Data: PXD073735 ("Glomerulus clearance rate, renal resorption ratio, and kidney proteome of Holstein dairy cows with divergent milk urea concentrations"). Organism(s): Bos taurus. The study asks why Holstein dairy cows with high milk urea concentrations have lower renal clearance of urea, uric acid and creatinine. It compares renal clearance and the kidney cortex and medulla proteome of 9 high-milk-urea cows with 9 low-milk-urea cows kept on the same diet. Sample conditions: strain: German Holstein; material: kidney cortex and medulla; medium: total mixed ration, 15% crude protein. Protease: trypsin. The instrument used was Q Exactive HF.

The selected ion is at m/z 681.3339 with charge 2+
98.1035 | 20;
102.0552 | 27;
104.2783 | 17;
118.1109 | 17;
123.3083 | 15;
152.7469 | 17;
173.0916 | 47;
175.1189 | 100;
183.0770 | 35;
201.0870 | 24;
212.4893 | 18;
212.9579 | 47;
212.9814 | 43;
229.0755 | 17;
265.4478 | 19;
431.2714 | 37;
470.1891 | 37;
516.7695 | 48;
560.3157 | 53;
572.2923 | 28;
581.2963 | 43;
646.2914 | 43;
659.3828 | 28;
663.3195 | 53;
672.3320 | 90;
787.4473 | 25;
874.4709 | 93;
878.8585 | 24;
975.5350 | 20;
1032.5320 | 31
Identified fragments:
102.06 a1
173.09 a2
175.12 y1
183.08 b2-H2O
201.09 b2
431.27 y4
470.19 b5-H2O
516.77 y10²⁺
560.32 y5
572.29 y11-H2O²⁺
581.30 y11²⁺
659.38 y6
672.33 parent-H2O²⁺
787.45 y7
874.47 y8
1032.53 y10
Leading candidate: EAEGTSQVEAGKR
Probability correct: 0.99
Monoisotopic mass: 1360.6583 Da; Share of listed intensity explained: 67%